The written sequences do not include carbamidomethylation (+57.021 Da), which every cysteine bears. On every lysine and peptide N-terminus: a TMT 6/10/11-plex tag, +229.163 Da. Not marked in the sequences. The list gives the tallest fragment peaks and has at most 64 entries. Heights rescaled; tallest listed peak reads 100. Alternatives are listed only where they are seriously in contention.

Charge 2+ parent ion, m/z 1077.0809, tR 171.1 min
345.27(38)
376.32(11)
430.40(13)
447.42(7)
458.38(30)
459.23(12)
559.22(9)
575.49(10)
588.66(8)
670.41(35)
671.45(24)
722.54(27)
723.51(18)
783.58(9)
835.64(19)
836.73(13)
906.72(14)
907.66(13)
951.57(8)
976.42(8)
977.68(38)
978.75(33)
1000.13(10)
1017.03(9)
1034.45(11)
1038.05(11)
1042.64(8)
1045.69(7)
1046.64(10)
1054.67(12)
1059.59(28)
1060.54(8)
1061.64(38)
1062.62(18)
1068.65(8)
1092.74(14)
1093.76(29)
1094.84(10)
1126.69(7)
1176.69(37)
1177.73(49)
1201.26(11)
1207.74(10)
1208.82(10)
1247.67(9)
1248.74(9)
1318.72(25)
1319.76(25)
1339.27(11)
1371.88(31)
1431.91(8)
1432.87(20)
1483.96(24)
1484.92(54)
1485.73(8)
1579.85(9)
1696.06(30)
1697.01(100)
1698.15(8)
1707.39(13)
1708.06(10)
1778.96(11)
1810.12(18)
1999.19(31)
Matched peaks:
m/z 376.32: y1 +K
m/z 447.42: y2 +A
m/z 575.49: y3 +Q
m/z 722.54: y4 +F
m/z 835.64: y5 +I
m/z 906.72: y6 +A
m/z 977.68: y7 +A
m/z 1092.74: y8 +D
m/z 1207.74: y9 +D
m/z 1483.96: y11 +LY
m/z 1696.06: y13 +PD
m/z 345.27: b1 +D
m/z 458.38: b2 +I
m/z 670.41: b4 +PD
m/z 783.58: b5 +L
m/z 1061.64: b7 +YD
m/z 1176.69: b8 +D
m/z 1247.67: b9 +A
m/z 1318.72: b10 +A
m/z 1431.91: b11 +I
m/z 430.40: a2 or y2-NH3
m/z 459.23: b2 M+1
m/z 836.73: y5 M+1
m/z 1062.62: b7 M+1
m/z 1319.76: b10 M+1
Best candidate: DIPDLYDDAAIFQAK (0.99)
Mods: only the fixed ones | Molecular formula: C93[13C]8H155N19[15N]2O30 | Theoretical neutral mass: 2152.1458 Da | Precursor error: +0.7 ppm | Share of listed intensity explained: 43% | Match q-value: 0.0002 | Order taken from the database: P3-D4

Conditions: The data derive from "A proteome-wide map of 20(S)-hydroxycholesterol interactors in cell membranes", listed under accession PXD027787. organism=Mus musculus. Sample conditions: strain: NIH3T3; material: cell lysate; extract: biotinylated 20(S)-hydroxycholesterol probe pulldown; method: TMT10plex labelling, real-time search. Proteolysis was carried out with trypsin. Fragment ions were generated by CID. MS2 resolution: low (0.5 m/z tolerance).